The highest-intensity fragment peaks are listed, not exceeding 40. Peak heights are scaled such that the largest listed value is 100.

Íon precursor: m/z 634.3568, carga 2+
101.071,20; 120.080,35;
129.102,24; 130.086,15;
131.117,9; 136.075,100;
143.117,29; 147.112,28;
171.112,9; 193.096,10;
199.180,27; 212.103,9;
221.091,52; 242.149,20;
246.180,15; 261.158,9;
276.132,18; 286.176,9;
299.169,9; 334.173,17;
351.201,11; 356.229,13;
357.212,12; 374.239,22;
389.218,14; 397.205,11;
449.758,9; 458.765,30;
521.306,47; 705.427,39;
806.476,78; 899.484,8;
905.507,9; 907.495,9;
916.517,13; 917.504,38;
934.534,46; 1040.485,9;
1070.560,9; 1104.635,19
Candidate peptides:
1. YGIQTALFQVK [99%]
Calculated mass: 1266.6972 Da | Protein: Transmembrane protein (DDB_G0293066, Q54CB7) | Protein positions: 96-106 | Precursor neutral mass: 1266.699 Da
Explained peaks: 147.112 -> y1, 246.180 -> y2, 374.239 -> y3, 521.306 -> y4, 705.427 -> y6, 806.476 -> y7, 934.534 -> y8, 1104.635 -> y10, 221.091 -> b2, 334.173 -> b3, 129.102 -> y1-H2O, 130.086 -> y1-NH3, 356.229 -> y3-H2O, 357.212 -> y3-NH3, 916.517 -> y8-H2O, 917.504 -> y8-NH3, 458.765 -> y8-H2O^2, 193.096 -> a2, 143.117 -> internal GI-CO, 171.112 -> internal GI, 242.149 -> internal IQ, 261.158 -> internal LF, 276.132 -> internal FQ, 286.176 -> internal TAL, 299.169 -> internal GIQ, 389.218 -> internal LFQ, 101.071 -> Imm-Q, 120.080 -> Imm-F, 136.075 -> Imm-Y

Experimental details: Species in the dataset: Dictyostelium discoideum and Salmonella enterica subsp. enterica serovar Typhimurium str. 14028S. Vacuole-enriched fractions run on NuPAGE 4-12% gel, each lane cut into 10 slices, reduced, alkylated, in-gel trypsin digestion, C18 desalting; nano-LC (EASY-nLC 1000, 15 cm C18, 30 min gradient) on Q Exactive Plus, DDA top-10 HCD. Sample conditions: fraction: gel slice 3. The digest was prepared with trypsin. Fragmentation method: HCD.